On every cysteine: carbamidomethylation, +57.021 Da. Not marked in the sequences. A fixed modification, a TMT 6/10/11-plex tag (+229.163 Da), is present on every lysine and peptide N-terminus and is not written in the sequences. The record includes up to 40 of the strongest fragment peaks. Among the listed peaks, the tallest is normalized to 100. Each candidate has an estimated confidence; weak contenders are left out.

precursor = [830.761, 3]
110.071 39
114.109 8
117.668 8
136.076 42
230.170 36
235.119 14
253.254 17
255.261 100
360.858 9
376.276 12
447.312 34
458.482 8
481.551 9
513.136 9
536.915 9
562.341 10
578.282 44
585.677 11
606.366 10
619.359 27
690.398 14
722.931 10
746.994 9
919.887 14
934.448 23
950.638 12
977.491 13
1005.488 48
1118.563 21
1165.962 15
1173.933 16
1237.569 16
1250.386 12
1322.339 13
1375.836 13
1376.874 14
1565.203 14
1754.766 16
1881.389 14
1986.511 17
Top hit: TSCPSTAALVYEGYAAGN[+0.9840]AK (0.90)
Elemental formula: C103[13C]8H174N24[15N]2O36S
Explained intensity: 42%
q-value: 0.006
From protein: Short-chain collagen C4-like (MGAL_10B013661, A0A8B6FC70)
Taxon: Mytilus galloprovincialis
Residues the ladder does not order: T1-C3, P4-A7, V10-A15
Explained peaks: 1005.488 is b8 | 578.282 is b3 | 136.076 is imm(Y) | 230.170 is intact tag | 447.312 is y2 | 619.359 is y4 | 934.448 is b7 | 1118.563 is b9 | 690.398 is y5 | 977.491 is a8 | 376.276 is y1 | 562.341 is y3

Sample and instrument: The sample derives from Mytilus galloprovincialis. The digest was prepared with trypsin. Acquisition was done on LTQ Orbitrap Elite.